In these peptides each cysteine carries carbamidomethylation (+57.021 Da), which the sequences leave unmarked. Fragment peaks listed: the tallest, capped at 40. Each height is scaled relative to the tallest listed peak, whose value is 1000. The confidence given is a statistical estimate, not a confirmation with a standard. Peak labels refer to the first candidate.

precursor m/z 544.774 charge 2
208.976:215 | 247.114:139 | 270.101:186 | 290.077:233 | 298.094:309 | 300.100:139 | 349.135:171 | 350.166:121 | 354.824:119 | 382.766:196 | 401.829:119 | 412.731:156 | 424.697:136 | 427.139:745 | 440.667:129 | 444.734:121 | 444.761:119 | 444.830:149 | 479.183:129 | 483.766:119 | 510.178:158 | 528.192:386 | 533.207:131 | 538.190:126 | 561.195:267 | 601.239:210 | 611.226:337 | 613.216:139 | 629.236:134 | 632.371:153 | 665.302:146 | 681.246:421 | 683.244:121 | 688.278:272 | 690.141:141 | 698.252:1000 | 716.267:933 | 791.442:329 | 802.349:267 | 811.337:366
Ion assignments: y7 at 791.442 | b2 at 298.094 | b3 at 427.139 | b4 at 528.192 | b5 at 629.236 | b6 at 716.267 | b4-H2O at 510.178 | b5-H2O at 611.226 | b6-H2O at 698.252 | b7-H2O at 811.337 | a2 at 270.101 | a5 at 601.239
Candidate: HCETTSIIK (prob. 0.98)
Mods: only the fixed ones
Share of listed intensity explained: 52%
Bonds covered: 5 of 8
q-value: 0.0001
Protein: Complement C3 (LOC115177199, A0A674DTC4)

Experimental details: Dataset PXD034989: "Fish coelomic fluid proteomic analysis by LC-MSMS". The sample was digested using trypsin. The mass spectrometer was timsTOF Pro.